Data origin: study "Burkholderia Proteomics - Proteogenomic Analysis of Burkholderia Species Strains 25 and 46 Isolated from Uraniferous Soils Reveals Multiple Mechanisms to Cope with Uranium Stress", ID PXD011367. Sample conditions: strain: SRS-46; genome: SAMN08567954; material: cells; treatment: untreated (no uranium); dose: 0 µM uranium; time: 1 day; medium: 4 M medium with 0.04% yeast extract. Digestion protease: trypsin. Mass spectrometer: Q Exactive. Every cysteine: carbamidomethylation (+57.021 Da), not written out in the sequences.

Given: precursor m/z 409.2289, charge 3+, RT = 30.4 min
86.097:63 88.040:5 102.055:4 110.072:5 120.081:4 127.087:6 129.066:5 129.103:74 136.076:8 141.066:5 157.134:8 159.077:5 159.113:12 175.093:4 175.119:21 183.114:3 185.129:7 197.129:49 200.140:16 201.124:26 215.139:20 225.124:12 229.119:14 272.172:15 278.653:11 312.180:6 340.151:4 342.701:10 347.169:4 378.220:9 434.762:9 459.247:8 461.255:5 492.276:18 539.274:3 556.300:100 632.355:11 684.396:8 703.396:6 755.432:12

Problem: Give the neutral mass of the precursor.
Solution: The calculation (m/z − 1.00728) × 3 returns 1224.665 Da.

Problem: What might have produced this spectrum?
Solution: ELDLAKPFHR
Posterior probability: 0.99
Other candidates: none

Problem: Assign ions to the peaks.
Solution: 175.119 [y1], 312.180 [y2], 459.247 [y3], 556.300 [y4], 278.653 [y4 2+], 684.396 [y5], 342.701 [y5 2+], 755.432 [y6], 378.220 [y6 2+], 434.762 [y7 2+], 492.276 [y8 2+], 539.274 [y4-NH3], 225.124 [b2-H2O], 340.151 [b3-H2O], 102.055 [a1], 215.139 [a2], 157.134 [LA-CO internal], 185.129 [LA internal], 200.140 [AK internal], 201.124 [LD-CO internal], 229.119 [LD internal], 86.097 [immonium L/I], 88.040 [immonium D], 110.072 [immonium H], 120.081 [immonium F]

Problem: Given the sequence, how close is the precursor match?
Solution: The m/z should be 409.2278 in theory, so the error is +2.7 ppm.

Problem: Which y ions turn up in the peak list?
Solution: y1, y2, y3, y4, y5, y6, y7 and y8.